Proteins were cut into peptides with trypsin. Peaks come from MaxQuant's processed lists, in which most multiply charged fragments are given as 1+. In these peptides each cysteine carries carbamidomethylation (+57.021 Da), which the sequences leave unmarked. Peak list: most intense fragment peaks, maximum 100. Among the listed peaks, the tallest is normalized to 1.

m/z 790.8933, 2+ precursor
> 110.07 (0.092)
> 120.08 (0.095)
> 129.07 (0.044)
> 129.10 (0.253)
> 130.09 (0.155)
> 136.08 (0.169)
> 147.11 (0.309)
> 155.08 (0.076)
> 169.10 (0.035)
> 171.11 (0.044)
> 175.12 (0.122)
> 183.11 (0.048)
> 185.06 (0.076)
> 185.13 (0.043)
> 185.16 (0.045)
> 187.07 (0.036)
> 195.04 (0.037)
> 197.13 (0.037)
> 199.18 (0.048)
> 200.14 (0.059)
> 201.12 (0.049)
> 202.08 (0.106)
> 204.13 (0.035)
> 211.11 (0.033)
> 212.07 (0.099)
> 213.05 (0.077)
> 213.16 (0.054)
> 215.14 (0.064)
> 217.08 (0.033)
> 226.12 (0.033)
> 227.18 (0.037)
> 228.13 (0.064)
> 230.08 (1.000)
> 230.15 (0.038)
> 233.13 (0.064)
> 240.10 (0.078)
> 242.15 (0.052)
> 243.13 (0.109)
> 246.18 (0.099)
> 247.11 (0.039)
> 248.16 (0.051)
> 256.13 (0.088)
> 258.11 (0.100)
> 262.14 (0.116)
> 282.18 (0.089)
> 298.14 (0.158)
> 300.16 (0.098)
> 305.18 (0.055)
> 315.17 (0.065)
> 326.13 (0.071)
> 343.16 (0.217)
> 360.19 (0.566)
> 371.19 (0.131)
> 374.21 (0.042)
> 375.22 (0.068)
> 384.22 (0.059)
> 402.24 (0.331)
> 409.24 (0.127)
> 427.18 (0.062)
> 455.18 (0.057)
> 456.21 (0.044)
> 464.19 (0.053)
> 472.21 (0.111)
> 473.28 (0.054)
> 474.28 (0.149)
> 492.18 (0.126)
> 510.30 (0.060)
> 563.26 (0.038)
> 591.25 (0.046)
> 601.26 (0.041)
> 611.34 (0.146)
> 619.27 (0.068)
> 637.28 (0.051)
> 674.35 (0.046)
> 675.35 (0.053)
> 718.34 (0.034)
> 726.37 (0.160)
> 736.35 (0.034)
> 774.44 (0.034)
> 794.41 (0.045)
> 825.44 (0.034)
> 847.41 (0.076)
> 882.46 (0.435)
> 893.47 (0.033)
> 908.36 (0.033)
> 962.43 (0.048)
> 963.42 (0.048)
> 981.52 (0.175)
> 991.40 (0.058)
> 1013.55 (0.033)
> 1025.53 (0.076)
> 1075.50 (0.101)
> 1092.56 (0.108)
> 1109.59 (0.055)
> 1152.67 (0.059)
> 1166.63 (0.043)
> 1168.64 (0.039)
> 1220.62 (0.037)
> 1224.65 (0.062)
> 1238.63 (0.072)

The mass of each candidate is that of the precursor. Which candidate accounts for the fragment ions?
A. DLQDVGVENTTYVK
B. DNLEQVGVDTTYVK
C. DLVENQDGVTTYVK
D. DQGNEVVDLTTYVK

The answer is B. Count of matched b and y ions: 7 for A, 13 for B, 7 for C and 6 for D.

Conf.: near certain
Labelled peaks: b2 = 230.08 | y8 = 882.46 | y1 = 147.11 | y1-H2O = 129.10 | b3 = 343.16 | y9 = 981.52 | Imm-Y = 136.08 | y6 = 726.37 | y1-NH3 = 130.09 | y5 = 611.34 | internal-LEQ = 371.19 | y3 = 409.24 | b4 = 472.21 | internal-LE = 243.13 | y10-NH3 = 1092.56 | a2 = 202.08 | internal-EQ = 258.11 | y2 = 246.18 | b2-H2O = 212.07 | internal-EQ-H2O = 240.10 | b2-NH3 = 213.05 | y11 = 1238.63 | b3-NH3 = 326.13 | a3 = 315.17 | internal-NL = 228.13 | internal-LE-CO = 215.14 | internal-NL-CO = 200.14 | internal-QVGV = 384.22 | b4-NH3 = 455.18 | y10 = 1109.59 | y11-H2O = 1220.62 | y7 = 825.44 | internal-DT = 217.08